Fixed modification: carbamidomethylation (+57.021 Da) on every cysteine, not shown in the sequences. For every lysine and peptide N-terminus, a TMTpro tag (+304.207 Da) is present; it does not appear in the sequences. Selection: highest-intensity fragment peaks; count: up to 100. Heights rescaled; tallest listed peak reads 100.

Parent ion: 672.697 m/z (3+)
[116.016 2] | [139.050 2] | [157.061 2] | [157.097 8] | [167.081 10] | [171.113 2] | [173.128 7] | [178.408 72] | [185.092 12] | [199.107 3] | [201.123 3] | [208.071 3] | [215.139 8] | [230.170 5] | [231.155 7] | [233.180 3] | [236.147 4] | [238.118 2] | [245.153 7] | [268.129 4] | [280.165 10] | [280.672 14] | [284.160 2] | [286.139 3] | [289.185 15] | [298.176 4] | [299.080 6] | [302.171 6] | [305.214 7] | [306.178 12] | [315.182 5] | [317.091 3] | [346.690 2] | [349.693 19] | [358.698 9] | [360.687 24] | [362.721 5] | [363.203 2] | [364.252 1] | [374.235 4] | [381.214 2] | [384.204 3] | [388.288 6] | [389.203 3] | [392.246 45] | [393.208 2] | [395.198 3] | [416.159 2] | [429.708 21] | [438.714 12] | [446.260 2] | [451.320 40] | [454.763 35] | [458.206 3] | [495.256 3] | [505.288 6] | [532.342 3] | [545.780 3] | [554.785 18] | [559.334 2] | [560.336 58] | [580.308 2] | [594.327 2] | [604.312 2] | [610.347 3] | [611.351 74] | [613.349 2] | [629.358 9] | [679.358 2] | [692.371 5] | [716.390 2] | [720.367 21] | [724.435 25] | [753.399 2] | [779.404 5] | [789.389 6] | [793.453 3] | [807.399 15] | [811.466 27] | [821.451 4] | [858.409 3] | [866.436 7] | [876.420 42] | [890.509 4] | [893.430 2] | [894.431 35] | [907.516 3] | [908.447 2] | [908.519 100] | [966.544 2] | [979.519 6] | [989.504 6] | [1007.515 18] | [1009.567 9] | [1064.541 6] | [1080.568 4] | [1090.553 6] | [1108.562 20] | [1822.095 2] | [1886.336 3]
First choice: SPACSSLTPSLCK 99%
Monoisotopic mass: 2015.0677 Da; Share of listed intensity explained: 69%; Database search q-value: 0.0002; Residues the ladder does not order: P2-A3
Annotation: {"y5": 908.519, "y2": 611.351, "b3": 560.336, "b1": 392.246, "b6-H2O": 876.420, "y1": 451.320, "y5++": 454.763, "b6": 894.431, "y4": 811.466, "y3": 724.435, "b4": 720.367, "b8": 1108.562, "b7": 1007.515, "b5": 807.399, "y2++": 306.178, "internal-PS": 185.092, "internal-PS-H2O": 167.081, "internal-PSL-H2O": 280.165, "y6": 1009.567, "internal-LT": 215.139, "internal-PS-CO": 157.097, "internal-SL-CO": 173.128, "a6": 866.436, "whole tag": 305.214, "a7": 979.519, "b8-H2O": 1090.553, "b7-H2O": 989.504, "b5-H2O": 789.389, "y6++": 505.288, "internal-SLT": 302.171, "a5": 779.404, "y3++": 362.721, "a4": 692.371, "internal-TPS-H2O": 268.129, "y5-H2O": 890.509, "internal-PSL": 298.176, "a8": 1080.568, "y4-H2O": 793.453, "internal-TP": 199.107, "a3": 532.342, "internal-SSLT": 389.203, "internal-SL": 201.123, "internal-TPS": 286.139, "internal-PSLC": 458.206, "internal-SLT-H2O": 284.160, "y2-NH3": 594.327, "internal-TP-CO": 171.113, "internal-PACS": 416.159, "a1": 364.252}

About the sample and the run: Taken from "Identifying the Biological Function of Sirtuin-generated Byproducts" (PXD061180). Species sampled: Homo sapiens. The peptides come from proteins digested with trypsin. Instrument: Orbitrap Fusion Lumos, HCD.